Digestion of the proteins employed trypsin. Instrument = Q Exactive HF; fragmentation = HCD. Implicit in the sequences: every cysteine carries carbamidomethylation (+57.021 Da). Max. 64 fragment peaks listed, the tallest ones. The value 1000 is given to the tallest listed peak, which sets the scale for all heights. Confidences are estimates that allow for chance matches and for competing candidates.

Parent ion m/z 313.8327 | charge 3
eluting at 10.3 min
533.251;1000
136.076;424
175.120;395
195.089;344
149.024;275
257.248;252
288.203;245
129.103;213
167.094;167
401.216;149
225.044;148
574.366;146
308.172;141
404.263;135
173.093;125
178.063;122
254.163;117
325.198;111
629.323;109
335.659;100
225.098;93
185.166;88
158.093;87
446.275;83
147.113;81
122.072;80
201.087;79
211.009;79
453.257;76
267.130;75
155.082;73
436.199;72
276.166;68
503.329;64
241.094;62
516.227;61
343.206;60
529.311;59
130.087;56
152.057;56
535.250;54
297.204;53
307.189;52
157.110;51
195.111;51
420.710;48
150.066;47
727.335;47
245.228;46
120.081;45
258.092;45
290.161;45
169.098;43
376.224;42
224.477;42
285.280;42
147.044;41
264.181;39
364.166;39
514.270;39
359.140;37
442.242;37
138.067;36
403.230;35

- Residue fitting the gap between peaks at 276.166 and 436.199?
  It works out to 160.033, which fits cysteine (C) with carbamidomethylation (residue mass 160.031).

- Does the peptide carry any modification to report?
  No modification to report.

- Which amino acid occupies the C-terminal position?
  Arginine, symbol R.

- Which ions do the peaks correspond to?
  175.120 → y1 +R
276.166 → y2 +T
436.199 → y3 +C
533.251 → y4 +P
267.130 → y4²⁺
335.659 → y5²⁺ +H
727.335 → y6 +G
364.166 → y6²⁺
420.710 → y7²⁺ +L
157.110 → y1-H2O
158.093 → y1-NH3
516.227 → y4-NH3
185.166 → a2
308.172 → LGH internal
359.140 → PCT internal

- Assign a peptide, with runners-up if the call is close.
  VLGHPCTR (confidence 0.99)